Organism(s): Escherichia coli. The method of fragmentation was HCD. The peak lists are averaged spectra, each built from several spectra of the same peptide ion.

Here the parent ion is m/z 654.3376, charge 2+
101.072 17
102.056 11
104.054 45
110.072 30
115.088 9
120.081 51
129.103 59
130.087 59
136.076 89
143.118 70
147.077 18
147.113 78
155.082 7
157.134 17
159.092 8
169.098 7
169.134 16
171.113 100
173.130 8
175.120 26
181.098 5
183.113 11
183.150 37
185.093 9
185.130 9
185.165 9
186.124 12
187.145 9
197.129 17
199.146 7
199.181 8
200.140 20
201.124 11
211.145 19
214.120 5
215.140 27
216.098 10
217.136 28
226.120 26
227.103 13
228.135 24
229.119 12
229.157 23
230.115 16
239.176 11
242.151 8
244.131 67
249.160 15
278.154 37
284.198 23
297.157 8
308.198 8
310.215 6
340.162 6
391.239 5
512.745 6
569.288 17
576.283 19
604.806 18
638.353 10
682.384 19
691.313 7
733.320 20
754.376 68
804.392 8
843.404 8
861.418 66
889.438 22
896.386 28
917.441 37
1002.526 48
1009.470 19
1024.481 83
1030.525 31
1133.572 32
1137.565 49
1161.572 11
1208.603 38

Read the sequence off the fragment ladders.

Since the precursor at m/z 654.3376 has charge 2+, its neutral mass is 1306.661 Da.

Starting from water plus a proton (19.018), the y series reads from the C-terminus:
y1 147.113: +128.095 = K
y2 278.154: +131.041 = M
y3 391.239: +113.085 = L/I
y(n) 691.313: +300.074 = an unread stretch
y(n) 804.392: +113.079 = L/I
y(n) 861.418: +57.026 = G
y(n) 1024.481: +163.063 = Y
y(n) 1137.565: +113.084 = L/I
y(n) 1208.603: +71.038 = A
Gap between the last y ion and the whole peptide (MH+): 99.06 = V

b series, N-terminal end first, starting from the mass of a proton (1.007):
b2 171.113: +170.106 = a gap that could be A + V, or G + L/I
b3 284.198: +113.085 = L/I
b(n) 754.376: +470.178 = an unread stretch
b(n) 917.441: +163.065 = Y
b(n) 1030.525: +113.084 = L/I
b(n) 1161.572: +131.047 = M
Whole peptide (MH+, less water) minus the last b ion: 128.09 = K

Given the precursor mass, the b ion at 754.376 and the y ion at 691.313 break bonds that are 137.01 apart: D(+21.98)

With a calculated mass of 1306.661 Da, VALYGID(+21.98)YLMK is the matched peptide. Note that the steps do not separate L from I.

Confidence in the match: firm
Peak labels:
| m/z | ion |
|---|---|
| 171.113 | b2 |
| 136.076 | immonium Y |
| 1024.481 | y8 |
| 147.113 | y1 |
| 143.118 | a2 |
| 754.376 | b7 |
| 861.418 | y7 |
| 129.103 | y1-H2O |
| 130.087 | y1-NH3 |
| 1137.565 | y9 |
| 1002.526 | a9 |
| 104.054 | immonium M |
| 1208.603 | y10 |
| 278.154 | y2 |
| 917.441 | b8 |
| 1133.572 | a10 |
| 1030.525 | b9 |
| 284.198 | b3 |
| 889.438 | a8 |
| 604.806 | y10 2+ |
| 157.134 | internal-AL-CO |
| 569.288 | y9 2+ |
| 1161.572 | b10 |
| 185.130 | internal-AL |
| 843.404 | y7-H2O |
| 804.392 | y6 |
| 691.313 | y5 |
| 512.745 | y8 2+ |
| 391.239 | y3 |